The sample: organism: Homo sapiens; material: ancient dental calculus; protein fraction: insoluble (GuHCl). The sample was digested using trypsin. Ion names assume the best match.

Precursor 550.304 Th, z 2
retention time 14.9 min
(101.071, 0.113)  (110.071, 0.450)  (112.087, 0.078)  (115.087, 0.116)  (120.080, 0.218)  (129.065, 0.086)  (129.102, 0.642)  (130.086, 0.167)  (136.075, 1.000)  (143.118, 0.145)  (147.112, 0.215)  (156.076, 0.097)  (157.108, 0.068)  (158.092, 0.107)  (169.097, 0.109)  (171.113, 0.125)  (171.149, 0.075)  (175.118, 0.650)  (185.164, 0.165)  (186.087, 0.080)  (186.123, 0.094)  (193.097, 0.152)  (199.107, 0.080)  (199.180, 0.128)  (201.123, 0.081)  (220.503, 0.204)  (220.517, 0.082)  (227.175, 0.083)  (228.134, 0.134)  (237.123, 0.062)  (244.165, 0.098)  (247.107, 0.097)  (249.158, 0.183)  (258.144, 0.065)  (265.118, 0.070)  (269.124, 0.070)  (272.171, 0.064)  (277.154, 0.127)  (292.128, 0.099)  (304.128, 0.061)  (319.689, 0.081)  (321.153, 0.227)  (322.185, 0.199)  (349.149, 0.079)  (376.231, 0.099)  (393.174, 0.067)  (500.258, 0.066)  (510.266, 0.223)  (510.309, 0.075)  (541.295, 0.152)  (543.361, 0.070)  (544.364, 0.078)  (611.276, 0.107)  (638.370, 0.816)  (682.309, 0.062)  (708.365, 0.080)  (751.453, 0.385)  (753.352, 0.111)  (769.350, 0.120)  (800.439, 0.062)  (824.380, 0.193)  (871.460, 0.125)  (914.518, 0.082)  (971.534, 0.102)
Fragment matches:
a(2) 101.071
immonium H 110.071
immonium R-NH3 112.087
b(2) 129.065
immonium Y 136.075
int. IG-CO 143.118
y(1)-H2O 157.108
a(3) 158.092
int. IG 171.113
y(1) 175.118
b(3) 186.087
int. YI-CO 249.158
int. YI 277.154
int. AGY 292.128
y(6)^2 319.689
a(4) 321.153
b(4) 349.149
y(7)^2 376.231
y(4) 510.309
prec-H2O^2 541.295
y(6) 638.370
y(7) 751.453
y(8) 914.518
y(9) 971.534
Match: GAGYIGAHVVR
Probability correct: 99%
Other contenders: -
Mods: none
Elemental formula: C49H78N16O13
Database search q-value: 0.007